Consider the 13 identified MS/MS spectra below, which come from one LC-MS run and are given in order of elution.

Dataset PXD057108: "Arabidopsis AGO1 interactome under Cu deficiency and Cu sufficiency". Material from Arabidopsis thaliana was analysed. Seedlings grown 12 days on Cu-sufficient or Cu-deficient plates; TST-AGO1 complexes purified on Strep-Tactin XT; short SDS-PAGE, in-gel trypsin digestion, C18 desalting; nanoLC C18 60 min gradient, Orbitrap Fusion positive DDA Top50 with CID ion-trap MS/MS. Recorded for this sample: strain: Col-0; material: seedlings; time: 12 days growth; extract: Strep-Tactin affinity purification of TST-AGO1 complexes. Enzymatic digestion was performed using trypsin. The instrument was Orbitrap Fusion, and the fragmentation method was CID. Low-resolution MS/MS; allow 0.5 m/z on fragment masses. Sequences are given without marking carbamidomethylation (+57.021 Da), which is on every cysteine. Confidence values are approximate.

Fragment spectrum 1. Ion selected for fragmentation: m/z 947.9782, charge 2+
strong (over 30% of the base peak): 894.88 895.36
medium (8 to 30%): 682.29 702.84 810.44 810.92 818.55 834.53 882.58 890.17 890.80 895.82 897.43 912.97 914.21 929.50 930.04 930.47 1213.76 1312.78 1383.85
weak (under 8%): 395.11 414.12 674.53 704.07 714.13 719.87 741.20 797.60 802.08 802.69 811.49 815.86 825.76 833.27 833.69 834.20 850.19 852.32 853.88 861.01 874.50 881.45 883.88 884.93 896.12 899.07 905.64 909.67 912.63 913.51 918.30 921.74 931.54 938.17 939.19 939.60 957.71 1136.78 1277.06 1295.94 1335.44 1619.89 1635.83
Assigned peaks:
  1213.76 y12
  1312.78 y13
  1383.85 y14
  1619.89 y16
  810.44 y16²⁺
  682.29 b6
  1635.83 b16
  818.55 b16²⁺
  395.11 b3-H2O
  897.43 b9 or y8
  939.19 prec-H2O²⁺
Possible identities:
  CDHVAVGTGTVTHKGDIK | 90%
Mass error: +2.7 ppm
Share of listed intensity explained: 18%
Backbone bonds with an ion: 5 of 17
Protein match: Geranylgeranyl diphosphate reductase, chloroplastic (CHLP, Q9CA67)
Order not shown by the fragments: C1-D2, H3-V4, G7-D16, I17-K18

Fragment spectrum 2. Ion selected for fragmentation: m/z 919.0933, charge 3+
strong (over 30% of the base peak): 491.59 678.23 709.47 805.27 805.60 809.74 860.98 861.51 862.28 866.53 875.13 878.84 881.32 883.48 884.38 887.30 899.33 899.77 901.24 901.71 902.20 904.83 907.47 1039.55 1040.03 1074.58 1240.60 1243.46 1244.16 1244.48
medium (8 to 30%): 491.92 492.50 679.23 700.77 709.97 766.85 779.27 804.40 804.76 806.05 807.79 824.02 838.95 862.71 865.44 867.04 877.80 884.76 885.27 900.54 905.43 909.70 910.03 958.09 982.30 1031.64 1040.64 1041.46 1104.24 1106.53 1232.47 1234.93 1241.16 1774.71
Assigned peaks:
  678.23 y6
  887.30 y16²⁺
  1243.46 y23²⁺
  491.92 b9²⁺
  709.97 b13²⁺
  809.74 b15²⁺
  1039.55 b19²⁺
  1104.24 b20²⁺
  1240.60 b23²⁺
  700.77 b13-H2O²⁺
  865.44 b16-H2O²⁺
  982.30 b18²⁺ or b9
  679.23 y6 M+1
Possible identities:
  IRPAGSREDMTFGAEESKDESGETR | 90%
Mass error: +2.4 ppm
Share of listed intensity explained: 21%
Backbone bonds with an ion: 7 of 24
Order not shown by the fragments: I1-R2, P3-D9, M10-G13, A14-E15, E16-D19, S21-E23, T24-R25

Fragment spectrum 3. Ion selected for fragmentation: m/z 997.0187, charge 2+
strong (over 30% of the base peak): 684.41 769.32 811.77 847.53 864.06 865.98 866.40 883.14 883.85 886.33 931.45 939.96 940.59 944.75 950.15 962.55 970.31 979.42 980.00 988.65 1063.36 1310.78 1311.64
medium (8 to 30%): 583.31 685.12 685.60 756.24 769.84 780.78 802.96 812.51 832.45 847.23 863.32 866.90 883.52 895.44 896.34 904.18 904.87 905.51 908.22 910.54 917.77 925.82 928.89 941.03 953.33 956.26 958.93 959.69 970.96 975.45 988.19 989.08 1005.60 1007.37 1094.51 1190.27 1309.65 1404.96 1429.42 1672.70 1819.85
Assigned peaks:
  583.31 y5
  684.41 y6
  1005.60 y9
  811.77 y16²⁺
  940.59 y19²⁺
  1309.65 b14
  756.24 b9-NH3
  832.45 a10 or b18-H2O²⁺
  988.19 prec-H2O²⁺
Possible identities:
  ITGVSNSGGSQHLATLTGHR | 90%
Mass error: +4.6 ppm
Share of listed intensity explained: 14%
Backbone bonds with an ion: 5 of 19
Protein match: Protein transport protein SEC13 homolog A (SEC13A, Q9SRI1)
Order not shown by the fragments: T2-V4, S5-Q11, H12-A14, L16-R20

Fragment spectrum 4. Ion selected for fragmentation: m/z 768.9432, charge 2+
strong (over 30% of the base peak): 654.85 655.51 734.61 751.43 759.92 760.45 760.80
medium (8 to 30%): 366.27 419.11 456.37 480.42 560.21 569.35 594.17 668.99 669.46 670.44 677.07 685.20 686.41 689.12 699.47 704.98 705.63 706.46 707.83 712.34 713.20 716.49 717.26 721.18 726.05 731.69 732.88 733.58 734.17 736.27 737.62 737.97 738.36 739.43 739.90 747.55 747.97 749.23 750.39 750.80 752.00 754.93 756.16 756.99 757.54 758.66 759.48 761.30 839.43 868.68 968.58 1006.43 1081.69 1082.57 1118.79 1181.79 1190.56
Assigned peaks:
  669.46 y6
  839.43 y8
  968.58 y9
  1081.69 y10
  654.85 y12²⁺
  456.37 b4
  569.35 b5
  868.68 b8
  1118.79 b10
  751.43 y7-NH3 or b7-H2O
  759.92 prec-H2O²⁺
Possible identities:
  VEKVLEAVHIASNK | 90%
Mass error: +3.1 ppm
Share of listed intensity explained: 28%
Backbone bonds with an ion: 6 of 13
Order not shown by the fragments: V1-E2, K3-V4, A7-V8, H9-I10, A11-K14

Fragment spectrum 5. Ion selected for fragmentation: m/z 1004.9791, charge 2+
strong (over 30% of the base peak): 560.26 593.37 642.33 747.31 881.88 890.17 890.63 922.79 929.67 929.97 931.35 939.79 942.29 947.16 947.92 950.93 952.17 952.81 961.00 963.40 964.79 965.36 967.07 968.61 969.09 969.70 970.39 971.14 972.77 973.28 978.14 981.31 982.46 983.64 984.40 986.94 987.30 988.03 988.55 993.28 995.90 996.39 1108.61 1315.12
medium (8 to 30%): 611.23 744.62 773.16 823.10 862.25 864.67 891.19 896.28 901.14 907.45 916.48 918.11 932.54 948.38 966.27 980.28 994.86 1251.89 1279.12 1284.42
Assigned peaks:
  593.37 y5
  995.90 prec-H2O²⁺
Possible identities:
  EALSDGGNSDKNIDEFVAK | 90%
Mass error: +2.5 ppm
Share of listed intensity explained: 5%
Backbone bonds with an ion: 1 of 18
Order not shown by the fragments: E1-D14, E15-K19

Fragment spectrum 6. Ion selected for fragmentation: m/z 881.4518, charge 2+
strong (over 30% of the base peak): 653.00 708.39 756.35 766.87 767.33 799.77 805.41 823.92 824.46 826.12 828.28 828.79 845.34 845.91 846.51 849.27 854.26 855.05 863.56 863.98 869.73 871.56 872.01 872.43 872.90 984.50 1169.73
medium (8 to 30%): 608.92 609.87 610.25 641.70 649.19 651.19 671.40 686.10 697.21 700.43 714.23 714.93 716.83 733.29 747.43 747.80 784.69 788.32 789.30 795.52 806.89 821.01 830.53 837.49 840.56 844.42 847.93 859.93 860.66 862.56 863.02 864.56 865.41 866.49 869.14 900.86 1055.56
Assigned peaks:
  708.39 y6
  871.56 y7
  984.50 y8
  1055.56 y9
  1169.73 y10
  872.43 prec-H2O²⁺
Possible identities:
  YSTQLNALYNYGARK | 99%
Mass error: +2.5 ppm
Share of listed intensity explained: 14%
Backbone bonds with an ion: 5 of 14
Order not shown by the fragments: Y1-L5, N10-K15

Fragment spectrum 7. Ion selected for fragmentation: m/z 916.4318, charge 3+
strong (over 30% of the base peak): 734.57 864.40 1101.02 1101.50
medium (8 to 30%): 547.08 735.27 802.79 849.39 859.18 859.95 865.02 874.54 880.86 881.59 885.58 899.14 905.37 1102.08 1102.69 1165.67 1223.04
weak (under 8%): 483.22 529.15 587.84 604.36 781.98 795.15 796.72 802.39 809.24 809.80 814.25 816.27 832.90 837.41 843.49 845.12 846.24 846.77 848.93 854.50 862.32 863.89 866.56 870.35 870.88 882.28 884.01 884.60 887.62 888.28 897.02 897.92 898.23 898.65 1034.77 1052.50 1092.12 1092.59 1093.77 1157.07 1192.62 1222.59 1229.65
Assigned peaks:
  837.41 y16²⁺
  1052.50 y20²⁺
  1101.50 y21²⁺
  734.57 y21³⁺
  1165.67 y22²⁺
  1222.59 y24²⁺
  849.39 y25³⁺
  547.08 b6
  870.35 b9
  880.86 b19²⁺
Possible identities:
  SDTGGEPPEFGAAADGDADRNMILGKR | 90%
Mass error: +4.3 ppm
Share of listed intensity explained: 34%
Backbone bonds with an ion: 8 of 26
Order not shown by the fragments: S1-D2, P8-E9, F10-G11, A12-D19, R20-R27

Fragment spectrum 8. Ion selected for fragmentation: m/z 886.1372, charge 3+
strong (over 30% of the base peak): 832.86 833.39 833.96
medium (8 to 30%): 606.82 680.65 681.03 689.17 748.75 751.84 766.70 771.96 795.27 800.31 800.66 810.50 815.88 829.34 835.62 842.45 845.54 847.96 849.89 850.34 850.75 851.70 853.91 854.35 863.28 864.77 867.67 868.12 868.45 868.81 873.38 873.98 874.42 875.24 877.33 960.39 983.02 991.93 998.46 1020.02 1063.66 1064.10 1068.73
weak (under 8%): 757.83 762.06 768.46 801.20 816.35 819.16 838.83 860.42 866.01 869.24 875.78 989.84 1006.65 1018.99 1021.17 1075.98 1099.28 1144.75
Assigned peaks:
  768.46 y7
  1020.02 y18²⁺
  1063.66 y19²⁺
  1099.28 y20²⁺
Possible identities:
  AADTTASGPLFQQRPYPSPGAVLRR | 90%
Mass error: +0.6 ppm
Share of listed intensity explained: 6%
Backbone bonds with an ion: 4 of 24
Order not shown by the fragments: A1-T5, G8-S18, P19-R25

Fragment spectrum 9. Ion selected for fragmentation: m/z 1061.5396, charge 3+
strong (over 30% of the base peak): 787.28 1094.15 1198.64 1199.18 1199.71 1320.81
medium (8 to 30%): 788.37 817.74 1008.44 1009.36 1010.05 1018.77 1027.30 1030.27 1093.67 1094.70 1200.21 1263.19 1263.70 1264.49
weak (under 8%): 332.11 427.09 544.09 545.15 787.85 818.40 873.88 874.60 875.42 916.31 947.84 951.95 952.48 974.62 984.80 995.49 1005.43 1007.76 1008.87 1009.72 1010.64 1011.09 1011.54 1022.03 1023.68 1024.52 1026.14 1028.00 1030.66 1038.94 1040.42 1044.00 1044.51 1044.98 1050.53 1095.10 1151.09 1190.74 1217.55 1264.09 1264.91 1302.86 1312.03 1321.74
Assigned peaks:
  817.74 y14²⁺
  873.88 y15²⁺
  1009.36 y18²⁺
  1093.67 y20²⁺
  1198.64 y22²⁺
  1263.19 y23²⁺
  544.09 b5
  787.28 b7
  427.09 b4-H2O
Possible identities:
  (ac)-ATDDVNEPLPAAAELPATEAEKQPHKLER | 90%
Mass error: +2.5 ppm
Share of listed intensity explained: 18%
Backbone bonds with an ion: 7 of 28
Protein match: Eukaryotic translation initiation factor isoform 4E (EIF(ISO)4E, O04663)
Order not shown by the fragments: A1-V5, P8-L9, P10-A11, A12-E14, P16-R29

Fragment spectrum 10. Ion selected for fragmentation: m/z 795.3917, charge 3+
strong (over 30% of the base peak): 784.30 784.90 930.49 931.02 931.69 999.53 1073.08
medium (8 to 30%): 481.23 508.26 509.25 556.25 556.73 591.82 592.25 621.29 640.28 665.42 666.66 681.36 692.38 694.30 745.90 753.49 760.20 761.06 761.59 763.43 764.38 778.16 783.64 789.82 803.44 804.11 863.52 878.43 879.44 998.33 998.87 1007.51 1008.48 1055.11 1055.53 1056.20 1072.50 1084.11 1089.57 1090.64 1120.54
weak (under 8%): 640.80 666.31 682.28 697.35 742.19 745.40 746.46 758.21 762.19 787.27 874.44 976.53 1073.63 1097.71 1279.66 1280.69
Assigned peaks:
  998.33 y8
  1055.53 y9
  556.25 b11²⁺
  592.25 b12²⁺
  1055.11 b20²⁺
  665.42 b13²⁺ or b6-NH3
  694.30 y5-H2O or b14²⁺
Possible identities:
  LLQQAKSEAAAAFGNDGCYLEK | 90%
Mass error: +2.3 ppm
Share of listed intensity explained: 7%
Backbone bonds with an ion: 5 of 21
Order not shown by the fragments: L1-A11, N15-L20, E21-K22

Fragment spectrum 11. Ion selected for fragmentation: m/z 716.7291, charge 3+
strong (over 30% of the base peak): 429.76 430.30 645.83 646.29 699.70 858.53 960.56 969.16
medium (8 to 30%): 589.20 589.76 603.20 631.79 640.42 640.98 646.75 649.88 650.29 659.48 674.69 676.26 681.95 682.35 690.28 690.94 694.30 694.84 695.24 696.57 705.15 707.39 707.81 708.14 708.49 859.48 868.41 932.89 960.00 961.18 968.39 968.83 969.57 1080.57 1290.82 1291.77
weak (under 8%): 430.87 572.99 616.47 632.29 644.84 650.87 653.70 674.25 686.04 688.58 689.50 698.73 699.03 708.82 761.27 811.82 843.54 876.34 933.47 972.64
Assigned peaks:
  761.27 y7
  858.53 y8
  429.76 y8²⁺
  640.98 y12²⁺
  932.89 y17²⁺
  968.83 y18²⁺
  1080.57 b10
  589.76 b11²⁺
  1290.82 b12
  645.83 b12²⁺
  694.30 b13²⁺
  868.41 b8 or y16²⁺
  859.48 y8 M+1
  1291.77 b12 M+1
Possible identities:
  VLAEDIRAPDPLPPYPASVK | 90%
Mass error: +1.3 ppm
Share of listed intensity explained: 35%
Backbone bonds with an ion: 7 of 19
Order not shown by the fragments: V1-L2, E4-A8, P9-D10, P14-K20

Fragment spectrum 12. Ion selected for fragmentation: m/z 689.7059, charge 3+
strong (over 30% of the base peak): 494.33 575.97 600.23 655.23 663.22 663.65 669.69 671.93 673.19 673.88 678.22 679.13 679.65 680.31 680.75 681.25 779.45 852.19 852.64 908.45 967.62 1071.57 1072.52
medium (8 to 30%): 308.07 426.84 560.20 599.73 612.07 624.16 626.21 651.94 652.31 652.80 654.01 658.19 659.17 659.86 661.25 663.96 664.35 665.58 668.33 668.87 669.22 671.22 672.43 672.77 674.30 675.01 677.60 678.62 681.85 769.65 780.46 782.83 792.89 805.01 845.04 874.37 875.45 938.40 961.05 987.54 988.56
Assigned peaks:
  668.33 y6
  852.64 y8
  426.84 y8²⁺
  967.62 y9
  874.37 b8
  987.54 b9
  494.33 b9²⁺
  961.05 b18²⁺
Possible identities:
  RFGDNVGQLLDPSHASILK | 90%
Mass error: +2.4 ppm
Share of listed intensity explained: 10%
Backbone bonds with an ion: 6 of 18
Order not shown by the fragments: R1-Q8, P12-S13, H14-L18

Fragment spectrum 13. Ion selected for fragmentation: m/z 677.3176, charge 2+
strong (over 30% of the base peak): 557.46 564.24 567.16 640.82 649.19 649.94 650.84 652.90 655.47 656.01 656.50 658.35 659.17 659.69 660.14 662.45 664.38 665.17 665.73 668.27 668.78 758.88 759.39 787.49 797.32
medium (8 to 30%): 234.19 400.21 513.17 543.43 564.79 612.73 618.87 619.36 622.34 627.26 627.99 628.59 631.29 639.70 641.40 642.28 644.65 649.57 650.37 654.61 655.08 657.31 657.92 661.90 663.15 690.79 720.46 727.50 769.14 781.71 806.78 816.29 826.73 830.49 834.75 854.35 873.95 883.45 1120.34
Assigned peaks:
  234.19 y2
  557.46 y5
  658.35 y6
  787.49 y7
  567.16 b4
  797.32 b6
  641.40 y6-NH3
  668.27 prec-H2O²⁺
Possible identities:
  (ac)-MDDYETPLLSK | 90%
Mass error: +2.7 ppm
Share of listed intensity explained: 18%
Backbone bonds with an ion: 4 of 10
Order not shown by the fragments: M1-Y4, P7-L9, S10-K11